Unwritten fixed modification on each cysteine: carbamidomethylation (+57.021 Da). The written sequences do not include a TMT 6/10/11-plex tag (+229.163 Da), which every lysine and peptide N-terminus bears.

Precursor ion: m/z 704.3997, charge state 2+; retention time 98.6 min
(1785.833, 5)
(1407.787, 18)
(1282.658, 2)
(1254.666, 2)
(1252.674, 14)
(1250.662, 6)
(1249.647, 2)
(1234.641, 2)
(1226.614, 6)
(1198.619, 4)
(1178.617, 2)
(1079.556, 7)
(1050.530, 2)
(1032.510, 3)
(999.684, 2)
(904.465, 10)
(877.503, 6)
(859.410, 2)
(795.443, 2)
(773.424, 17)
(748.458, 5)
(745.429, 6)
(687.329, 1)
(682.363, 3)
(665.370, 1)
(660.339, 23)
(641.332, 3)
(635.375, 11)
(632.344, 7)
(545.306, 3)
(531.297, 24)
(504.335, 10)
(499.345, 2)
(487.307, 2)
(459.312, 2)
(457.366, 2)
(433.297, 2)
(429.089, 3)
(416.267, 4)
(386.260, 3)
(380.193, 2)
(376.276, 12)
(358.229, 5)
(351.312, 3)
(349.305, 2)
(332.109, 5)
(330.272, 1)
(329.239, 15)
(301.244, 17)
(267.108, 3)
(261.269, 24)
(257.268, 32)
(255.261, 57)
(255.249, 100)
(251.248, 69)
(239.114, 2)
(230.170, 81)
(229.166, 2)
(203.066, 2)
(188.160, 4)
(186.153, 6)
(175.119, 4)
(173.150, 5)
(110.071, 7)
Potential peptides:
* VSDELMQK, 0.99
Mods: only the fixed ones
Monoisotopic mass: 1406.7845 Da
Precursor error: +0.2 ppm
Bond coverage: 7 of 7
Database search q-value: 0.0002
Order taken from the database: none
Labelled peaks:
(1785.833, 5) [n/a]
(1407.787, 18) [precursor]
(1282.658, 2) [n/a]
(1254.666, 2) [n/a]
(1252.674, 14) [n/a]
(1250.662, 6) [n/a]
(1249.647, 2) [n/a]
(1234.641, 2) [n/a]
(1226.614, 6) [n/a]
(1198.619, 4) [n/a]
(1178.617, 2) [n/a]
(1079.556, 7) [y7]
(1050.530, 2) [n/a]
(1032.510, 3) [n/a]
(999.684, 2) [n/a]
(904.465, 10) [b6]
(877.503, 6) [y5]
(859.410, 2) [n/a]
(795.443, 2) [n/a]
(773.424, 17) [b5]
(748.458, 5) [y4]
(745.429, 6) [a5]
(687.329, 1) [n/a]
(682.363, 3) [n/a]
(665.370, 1) [n/a]
(660.339, 23) [b4]
(641.332, 3) [n/a]
(635.375, 11) [y3]
(632.344, 7) [a4]
(545.306, 3) [n/a]
(531.297, 24) [b3]
(504.335, 10) [y2]
(499.345, 2) [n/a]
(487.307, 2) [y2-NH3]
(459.312, 2) [n/a]
(457.366, 2) [n/a]
(433.297, 2) [n/a]
(429.089, 3) [n/a]
(416.267, 4) [b2]
(386.260, 3) [n/a]
(380.193, 2) [n/a]
(376.276, 12) [y1]
(358.229, 5) [n/a]
(351.312, 3) [n/a]
(349.305, 2) [n/a]
(332.109, 5) [internal-SDE]
(330.272, 1) [n/a]
(329.239, 15) [b1]
(301.244, 17) [a1]
(267.108, 3) [n/a]
(261.269, 24) [n/a]
(257.268, 32) [n/a]
(255.261, 57) [n/a]
(255.249, 100) [n/a]
(251.248, 69) [n/a]
(239.114, 2) [n/a]
(230.170, 81) [whole tag]
(229.166, 2) [n/a]
(203.066, 2) [n/a]
(188.160, 4) [n/a]
(186.153, 6) [n/a]
(175.119, 4) [n/a]
(173.150, 5) [n/a]
(110.071, 7) [n/a]

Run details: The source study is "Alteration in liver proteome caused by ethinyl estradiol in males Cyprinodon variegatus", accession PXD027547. In terms of species, the sample is from Cyprinodon variegatus. The sample: run type: fraction series; material: liver; sex: male; TMT mix: 5 ethinyl estradiol 100 ng/L pools and 5 solvent control (DMSO) pools; time: 7 days exposure. Proteolysis was carried out with trypsin. The data come from LTQ Orbitrap Elite.